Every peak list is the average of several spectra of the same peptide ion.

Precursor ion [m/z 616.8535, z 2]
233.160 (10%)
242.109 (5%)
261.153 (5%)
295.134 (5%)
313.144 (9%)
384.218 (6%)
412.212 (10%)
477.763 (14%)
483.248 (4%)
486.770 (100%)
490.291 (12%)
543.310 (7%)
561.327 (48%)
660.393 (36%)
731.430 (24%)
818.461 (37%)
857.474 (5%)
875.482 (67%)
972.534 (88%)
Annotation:
a2 233.16
internal-PGS 242.11
b2 261.15
internal-PGSA 313.14
internal-PGSAV 412.21
y10-H2O^2+ 477.76
internal-PGSAVA 483.25
y10^2+ 486.77
y4 490.29
y11^2+ 543.31
y5 561.33
y6 660.39
y7 731.43
y8 818.46
y9-H2O 857.47
y9 875.48
y10 972.53
Top candidate: FLPGSAVATTIR, 99%
Modified residues: none | Elemental formula: C56H93N15O16 | Intensity explained: 98% | Order not fixed by the main ion series: T9-R12

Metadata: Sample from Zea mays. Frag. method: CID.